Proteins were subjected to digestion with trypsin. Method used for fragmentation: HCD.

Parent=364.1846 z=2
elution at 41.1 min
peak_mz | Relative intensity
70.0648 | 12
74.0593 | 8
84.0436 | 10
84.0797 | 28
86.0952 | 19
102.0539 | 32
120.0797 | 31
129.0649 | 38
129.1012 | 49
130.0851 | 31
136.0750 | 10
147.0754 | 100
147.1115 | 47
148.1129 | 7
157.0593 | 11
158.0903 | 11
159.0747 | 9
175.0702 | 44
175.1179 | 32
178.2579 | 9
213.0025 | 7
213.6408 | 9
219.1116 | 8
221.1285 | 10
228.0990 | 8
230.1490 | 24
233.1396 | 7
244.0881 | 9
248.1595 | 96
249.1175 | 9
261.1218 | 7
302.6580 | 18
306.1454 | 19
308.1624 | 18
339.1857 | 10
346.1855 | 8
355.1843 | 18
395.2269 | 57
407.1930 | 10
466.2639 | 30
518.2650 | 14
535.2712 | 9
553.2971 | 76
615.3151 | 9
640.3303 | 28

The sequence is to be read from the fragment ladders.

For precursor m/z 364.1846 and charge 2+: neutral mass 726.355 Da.

y series from the C-terminal end, starting value H2O + H+ (19.018):
y1 147.1115: +128.0937 = K
y2 248.1595: +101.0480 = T
y3 395.2269: +147.0674 = F
y4 466.2639: +71.0370 = A
y5 553.2971: +87.0332 = S
y6 640.3303: +87.0332 = S
From the final y ion to the full peptide (MH+): 87.03 = S

For the matched peptide, SSSAFTK, the calculated mass is 726.355 Da.

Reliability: 0.99
Peaks accounted for: a2 (147.0754), y2 (248.1595), y5 (553.2971), y3 (395.2269), y1-H2O (129.1012), y1 (147.1115), b2 (175.0702), imm(F) (120.0797), y1-NH3 (130.0851), y4 (466.2639), imm(K-NH3) (84.0797), y6 (640.3303), y2-H2O (230.1490), internal SAF (306.1454), b2-H2O (157.0593), internal SAFT (407.1930), b3-H2O (244.0881), internal SA (159.0747), imm(T) (74.0593), internal AF (219.1116), y1 isotope (148.1129)